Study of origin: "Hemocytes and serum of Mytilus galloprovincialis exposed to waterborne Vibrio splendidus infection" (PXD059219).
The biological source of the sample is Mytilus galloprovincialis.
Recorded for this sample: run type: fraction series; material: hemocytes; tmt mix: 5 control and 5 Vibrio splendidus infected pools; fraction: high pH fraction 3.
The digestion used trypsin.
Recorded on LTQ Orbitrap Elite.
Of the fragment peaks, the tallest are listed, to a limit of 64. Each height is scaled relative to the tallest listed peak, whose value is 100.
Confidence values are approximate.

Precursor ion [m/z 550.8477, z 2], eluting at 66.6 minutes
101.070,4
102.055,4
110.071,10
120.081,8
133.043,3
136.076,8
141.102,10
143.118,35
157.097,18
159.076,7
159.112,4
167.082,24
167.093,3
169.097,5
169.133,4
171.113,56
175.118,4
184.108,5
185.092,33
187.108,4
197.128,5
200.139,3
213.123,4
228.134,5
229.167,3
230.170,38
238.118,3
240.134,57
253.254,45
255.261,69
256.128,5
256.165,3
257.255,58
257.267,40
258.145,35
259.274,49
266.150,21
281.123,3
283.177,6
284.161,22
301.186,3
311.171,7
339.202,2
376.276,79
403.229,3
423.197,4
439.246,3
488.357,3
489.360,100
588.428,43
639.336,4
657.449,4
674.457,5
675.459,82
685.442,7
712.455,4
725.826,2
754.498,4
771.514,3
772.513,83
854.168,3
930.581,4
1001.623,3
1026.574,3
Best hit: VASAPSVIK(+229.16) (almost certain, 99%)
Chemical formula: C47[13C]4H90N11[15N]O14
Theoretical neutral mass: 1099.6804 Da
Mass error: +0.4 ppm
Share of listed intensity explained: 66%
Bond coverage: 8 of 8
Protein: 60S ribosomal protein L7a (MGAL_10B087486, A0A8B6FKT0)
Location: 11-19
Species: Mytilus galloprovincialis
Observed mass: 1099.681 Da
Order not shown by the fragments: none
Assigned peaks: internal AP-CO 141.10, a2 143.12, internal PS-CO 157.10, internal AS 159.08, internal SV-CO 159.11, internal PS-H2O 167.08, internal AP 169.10, b2 171.11, internal PS 185.09, internal SV 187.11, tag ion 230.17, internal SAP-H2O 238.12, b3-H2O 240.13, internal SAP 256.13, b3 258.15, internal PSV-H2O 266.15, internal PSV 284.16, b4-H2O 311.17, y1 376.28, y2 489.36, y3 588.43, y4-H2O 657.45, y4 675.46, y5-H2O 754.50, y5 772.51, y7 930.58, y8 1001.62